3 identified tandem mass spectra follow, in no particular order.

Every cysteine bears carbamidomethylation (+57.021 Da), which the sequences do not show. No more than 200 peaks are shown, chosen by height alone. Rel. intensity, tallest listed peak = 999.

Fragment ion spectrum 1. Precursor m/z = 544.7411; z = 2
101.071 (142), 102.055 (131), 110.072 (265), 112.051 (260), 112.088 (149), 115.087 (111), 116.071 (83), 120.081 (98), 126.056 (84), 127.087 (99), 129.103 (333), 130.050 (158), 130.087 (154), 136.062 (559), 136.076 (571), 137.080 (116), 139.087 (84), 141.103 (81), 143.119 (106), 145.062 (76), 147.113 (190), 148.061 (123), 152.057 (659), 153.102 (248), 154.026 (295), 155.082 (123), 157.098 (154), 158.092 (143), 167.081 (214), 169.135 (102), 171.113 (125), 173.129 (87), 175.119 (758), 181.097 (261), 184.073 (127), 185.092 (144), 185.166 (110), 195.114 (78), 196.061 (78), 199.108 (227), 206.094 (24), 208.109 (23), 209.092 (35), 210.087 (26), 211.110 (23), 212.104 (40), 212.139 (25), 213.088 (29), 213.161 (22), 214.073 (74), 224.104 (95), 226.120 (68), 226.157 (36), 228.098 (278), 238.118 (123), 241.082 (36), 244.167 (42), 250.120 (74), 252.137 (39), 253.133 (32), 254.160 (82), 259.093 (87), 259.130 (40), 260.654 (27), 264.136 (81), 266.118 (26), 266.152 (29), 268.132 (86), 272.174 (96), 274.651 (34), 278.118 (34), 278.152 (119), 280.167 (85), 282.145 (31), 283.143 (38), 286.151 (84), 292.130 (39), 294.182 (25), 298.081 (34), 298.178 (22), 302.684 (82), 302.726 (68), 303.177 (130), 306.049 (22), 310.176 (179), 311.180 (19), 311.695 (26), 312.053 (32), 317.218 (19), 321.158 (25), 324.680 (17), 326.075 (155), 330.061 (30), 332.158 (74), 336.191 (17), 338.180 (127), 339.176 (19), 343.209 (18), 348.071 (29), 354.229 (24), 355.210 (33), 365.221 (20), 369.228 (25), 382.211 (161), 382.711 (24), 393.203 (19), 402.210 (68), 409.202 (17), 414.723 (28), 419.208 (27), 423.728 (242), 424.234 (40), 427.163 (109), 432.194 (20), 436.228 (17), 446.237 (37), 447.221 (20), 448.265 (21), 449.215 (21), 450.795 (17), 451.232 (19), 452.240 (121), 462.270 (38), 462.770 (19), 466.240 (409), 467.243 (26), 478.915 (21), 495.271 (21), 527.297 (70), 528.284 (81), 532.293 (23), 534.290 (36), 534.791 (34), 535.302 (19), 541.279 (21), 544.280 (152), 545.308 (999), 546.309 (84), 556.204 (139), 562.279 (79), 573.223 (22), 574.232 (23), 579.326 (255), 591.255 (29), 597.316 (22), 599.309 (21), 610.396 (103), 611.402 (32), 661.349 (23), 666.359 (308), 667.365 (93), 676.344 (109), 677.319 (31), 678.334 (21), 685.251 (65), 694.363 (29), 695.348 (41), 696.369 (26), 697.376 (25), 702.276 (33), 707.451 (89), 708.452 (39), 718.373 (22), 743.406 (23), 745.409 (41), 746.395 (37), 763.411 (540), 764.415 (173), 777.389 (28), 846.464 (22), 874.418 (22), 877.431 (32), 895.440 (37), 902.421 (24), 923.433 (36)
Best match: SGT(+79.97)PSLYQR [0.99]
Precursor error: -2.1 ppm
Backbone bonds with an ion: 7 of 8
Taxon: Neurospora crassa
Residues the ladder does not order: S1-G2
Peak labels:
* 101.071 = imm. Q
* 112.088 = imm. R-17
* 136.076 = imm. Y
* 137.080 = imm. Y M+1
* 145.062 = b2
* 158.092 = y1-17
* 175.119 = y1
* 228.098 = b3-98
* 280.167 = int(PSL-18)
* 286.151 = y2-17
* 298.081 = a3
* 298.178 = int(PSL)
* 303.177 = y2
* 324.680 = y5-18^2+
* 326.075 = b3
* 382.211 = y6^2+
* 382.711 = y6^2+ M+1
* 423.728 = y7-98^2+
* 424.234 = y7-98^2+ M+1
* 449.215 = y3-17
* 452.240 = y8-98^2+
* 466.240 = y3
* 467.243 = y3 M+1
* 579.326 = y4
* 666.359 = y5
* 667.365 = y5 M+1
* 763.411 = y6
* 764.415 = y6 M+1

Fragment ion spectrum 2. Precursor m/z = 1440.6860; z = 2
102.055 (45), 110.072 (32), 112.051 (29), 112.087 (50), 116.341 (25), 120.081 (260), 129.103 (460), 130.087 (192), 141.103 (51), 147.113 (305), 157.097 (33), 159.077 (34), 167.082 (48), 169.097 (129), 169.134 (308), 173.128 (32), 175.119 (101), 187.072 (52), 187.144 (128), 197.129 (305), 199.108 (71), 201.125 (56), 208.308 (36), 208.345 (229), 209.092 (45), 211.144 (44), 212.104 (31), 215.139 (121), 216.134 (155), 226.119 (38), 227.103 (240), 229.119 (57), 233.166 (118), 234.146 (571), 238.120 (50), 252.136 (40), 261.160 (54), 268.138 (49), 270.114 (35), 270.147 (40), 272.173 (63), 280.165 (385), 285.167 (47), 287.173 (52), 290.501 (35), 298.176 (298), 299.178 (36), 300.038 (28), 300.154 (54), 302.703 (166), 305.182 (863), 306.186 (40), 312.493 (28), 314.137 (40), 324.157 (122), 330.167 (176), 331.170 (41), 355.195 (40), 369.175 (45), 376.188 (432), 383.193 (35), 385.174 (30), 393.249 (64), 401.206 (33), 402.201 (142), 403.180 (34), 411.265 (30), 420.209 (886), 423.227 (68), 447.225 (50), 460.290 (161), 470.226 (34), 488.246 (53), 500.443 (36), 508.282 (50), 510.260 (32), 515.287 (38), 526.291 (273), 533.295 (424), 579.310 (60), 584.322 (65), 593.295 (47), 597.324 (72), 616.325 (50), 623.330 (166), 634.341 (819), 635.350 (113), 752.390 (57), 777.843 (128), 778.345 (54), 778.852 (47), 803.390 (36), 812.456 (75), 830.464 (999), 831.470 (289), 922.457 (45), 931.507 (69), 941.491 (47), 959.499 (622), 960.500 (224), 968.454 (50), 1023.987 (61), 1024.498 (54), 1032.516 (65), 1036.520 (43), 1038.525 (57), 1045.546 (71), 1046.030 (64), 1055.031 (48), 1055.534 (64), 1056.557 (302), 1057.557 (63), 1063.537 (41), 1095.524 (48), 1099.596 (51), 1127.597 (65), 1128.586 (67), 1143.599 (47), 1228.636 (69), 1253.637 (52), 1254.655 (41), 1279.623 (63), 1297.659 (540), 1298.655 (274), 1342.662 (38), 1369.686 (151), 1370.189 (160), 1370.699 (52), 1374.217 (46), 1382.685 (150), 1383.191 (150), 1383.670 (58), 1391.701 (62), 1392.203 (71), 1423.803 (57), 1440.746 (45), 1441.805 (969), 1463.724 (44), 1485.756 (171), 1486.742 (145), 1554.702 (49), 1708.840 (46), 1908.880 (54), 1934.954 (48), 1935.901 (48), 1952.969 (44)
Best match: IFDLADQRPATS(+79.97)PSGTSPEPVTIDASK [0.95]
Precursor error: -0.5 ppm
Backbone bonds with an ion: 16 of 26
Taxon: Neurospora crassa
Residues the ladder does not order: I1-F2, L4-Q7, P13-T16, S17-E19, P20-V21
Peak labels:
* 102.055 = imm. E
* 112.087 = imm. R-17
* 120.081 = imm. F
* 129.103 = y1-18
* 130.087 = y1-17
* 141.103 = int(PA-28)
* 147.113 = y1
* 159.077 = int(GT)
* 169.097 = int(PA)
* 169.134 = int(PV-28)
* 173.128 = int(VT-28)
* 187.072 = int(AD)
* 187.144 = int(TI-28)
* 197.129 = int(PV)
* 199.108 = int(PE-28)
* 201.125 = int(VT)
* 209.092 = int(PE-18)
* 215.139 = int(TI)
* 216.134 = y2-18
* 227.103 = int(PE)
* 229.119 = int(DL)
* 233.166 = a2
* 234.146 = y2
* 252.136 = int(PAT-18)
* 261.160 = b2
* 270.147 = int(PAT)
* 280.165 = int(PVT-18)
* 285.167 = int(QR)
* 287.173 = y3-18
* 298.176 = int(PVT)
* 299.178 = int(PVT) M+1
* 300.154 = int(DLA)
* 305.182 = y3
* 306.186 = y3 M+1
* 314.137 = int(SPE)
* 324.157 = int(PEP)
* 330.167 = int(TID)
* 331.170 = int(TID) M+1
* 376.188 = b3
* 401.206 = int(TIDA)
* 402.201 = y4-18
* 403.180 = y4-17
* 411.265 = int(PVTI)
* 420.209 = y4
* 423.227 = int(PEPV)
* 447.225 = int(FDLA)
* 515.287 = y5-18
* 526.291 = int(PVTID)
* 533.295 = y5
* 597.324 = int(PVTIDA)
* 616.325 = y6-18
* 634.341 = y6
* 635.350 = y6 M+1
* 803.390 = b7
* 812.456 = y8-18
* 830.464 = y8
* 831.470 = y8 M+1
* 931.507 = a8
* 941.491 = b8-18
* 959.499 = b8
* 960.500 = b8 M+1
* 1038.525 = b9-18
* 1056.557 = b9
* 1057.557 = b9 M+1
* 1099.596 = a10
* 1127.597 = b10
* 1143.599 = y11
* 1228.636 = b11
* 1297.659 = b12-98
* 1298.655 = b12-98 M+1
* 1391.701 = p-98^2+
* 1392.203 = p-98^2+ M+1
* 1485.756 = y15
* 1952.969 = b19-98

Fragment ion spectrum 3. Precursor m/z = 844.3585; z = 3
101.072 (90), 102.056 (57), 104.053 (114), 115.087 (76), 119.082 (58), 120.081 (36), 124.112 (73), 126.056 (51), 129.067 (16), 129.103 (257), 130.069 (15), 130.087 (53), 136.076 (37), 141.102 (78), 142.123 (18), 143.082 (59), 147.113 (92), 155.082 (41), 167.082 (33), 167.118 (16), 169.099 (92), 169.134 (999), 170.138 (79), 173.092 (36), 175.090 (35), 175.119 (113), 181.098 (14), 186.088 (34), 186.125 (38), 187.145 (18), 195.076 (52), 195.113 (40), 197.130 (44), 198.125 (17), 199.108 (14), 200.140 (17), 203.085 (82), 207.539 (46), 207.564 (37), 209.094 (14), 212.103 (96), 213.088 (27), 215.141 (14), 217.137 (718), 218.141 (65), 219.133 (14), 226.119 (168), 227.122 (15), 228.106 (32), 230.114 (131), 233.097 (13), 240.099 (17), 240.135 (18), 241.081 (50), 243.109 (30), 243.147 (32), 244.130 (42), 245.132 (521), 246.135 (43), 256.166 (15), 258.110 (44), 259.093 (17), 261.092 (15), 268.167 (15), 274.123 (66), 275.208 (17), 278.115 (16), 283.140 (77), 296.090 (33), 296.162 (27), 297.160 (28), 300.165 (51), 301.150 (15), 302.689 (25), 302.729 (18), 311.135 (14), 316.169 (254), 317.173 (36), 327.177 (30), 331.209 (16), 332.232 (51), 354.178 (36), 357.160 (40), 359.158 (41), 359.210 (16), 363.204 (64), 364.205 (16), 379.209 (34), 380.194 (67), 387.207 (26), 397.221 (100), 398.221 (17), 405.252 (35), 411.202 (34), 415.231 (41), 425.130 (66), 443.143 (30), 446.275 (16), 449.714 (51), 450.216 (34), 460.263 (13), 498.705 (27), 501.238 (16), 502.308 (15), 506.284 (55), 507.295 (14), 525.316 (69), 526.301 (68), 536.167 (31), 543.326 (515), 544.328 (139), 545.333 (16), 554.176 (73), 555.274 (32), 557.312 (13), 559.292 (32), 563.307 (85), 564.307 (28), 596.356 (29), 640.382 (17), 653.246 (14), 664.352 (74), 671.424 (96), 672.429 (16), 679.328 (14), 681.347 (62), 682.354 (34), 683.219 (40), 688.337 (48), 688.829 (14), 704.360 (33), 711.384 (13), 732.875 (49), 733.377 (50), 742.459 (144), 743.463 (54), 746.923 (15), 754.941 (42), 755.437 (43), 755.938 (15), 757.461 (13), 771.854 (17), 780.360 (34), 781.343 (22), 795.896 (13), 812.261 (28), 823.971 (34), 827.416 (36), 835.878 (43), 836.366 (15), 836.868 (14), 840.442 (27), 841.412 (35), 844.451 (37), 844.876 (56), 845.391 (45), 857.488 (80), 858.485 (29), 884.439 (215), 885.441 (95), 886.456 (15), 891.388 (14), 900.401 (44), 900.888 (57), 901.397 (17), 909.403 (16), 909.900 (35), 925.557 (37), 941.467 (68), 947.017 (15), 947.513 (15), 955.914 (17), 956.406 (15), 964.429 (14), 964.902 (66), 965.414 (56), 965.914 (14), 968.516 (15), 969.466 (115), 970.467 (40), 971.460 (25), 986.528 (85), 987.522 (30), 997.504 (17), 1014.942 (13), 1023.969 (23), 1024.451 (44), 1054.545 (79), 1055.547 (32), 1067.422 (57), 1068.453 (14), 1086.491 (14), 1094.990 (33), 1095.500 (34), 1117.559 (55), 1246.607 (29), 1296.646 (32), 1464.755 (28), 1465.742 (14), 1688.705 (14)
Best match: LMAATQEES(+79.97)DEEMEDAKPNGKK [0.90]; alternatively LMAAT(+79.97)QEESDEEMEDAKPNGKK [0.10]
Same sequence; the site is what is uncertain.
Precursor error: -2.7 ppm
Backbone bonds with an ion: 15 of 21
Taxon: Neurospora crassa
Residues the ladder does not order: L1-M2, T5-D10
Peak labels for the leading candidate:
* 101.072 = imm. Q
* 102.056 = imm. E
* 104.053 = imm. M
* 129.103 = y1-18
* 130.087 = y1-17
* 147.113 = y1
* 217.137 = a2
* 218.141 = a2 M+1
* 226.119 = int(AAT-18)
* 227.122 = int(AAT-18) M+1
* 244.130 = int(AAT)
* 245.132 = b2
* 246.135 = b2 M+1
* 274.123 = int(MAA)
* 275.208 = y2
* 283.140 = int(ATQ-18)
* 300.165 = int(NGK)
* 301.150 = int(ATQ)
* 316.169 = b3
* 317.173 = b3 M+1
* 332.232 = y3
* 359.158 = int(TQE)
* 359.210 = a4
* 387.207 = b4
* 397.221 = int(KPNG)
* 398.221 = int(KPNG) M+1
* 446.275 = y4
* 526.301 = y5-17
* 543.326 = y5
* 544.328 = y5 M+1
* 545.333 = y5 M+2
* 559.292 = y10^2+
* 671.424 = y6
* 672.429 = y6 M+1
* 679.328 = y12-18^2+
* 688.337 = y12^2+
* 742.459 = y7
* 743.463 = y7 M+1
* 780.360 = y14-98^2+
* 857.488 = y8
* 858.485 = y8 M+1
* 909.403 = y16-98^2+
* 968.516 = y9-18
* 986.528 = y9
* 1094.990 = y20-98^2+
* 1095.500 = y20-98^2+ M+1
* 1117.559 = y10
* 1246.607 = y11

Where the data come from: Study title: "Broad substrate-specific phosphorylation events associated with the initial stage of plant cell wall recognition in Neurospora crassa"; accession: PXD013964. The sample was taken from Neurospora crassa. Cleavage enzyme: trypsin. What were the spectra measured on? Q Exactive.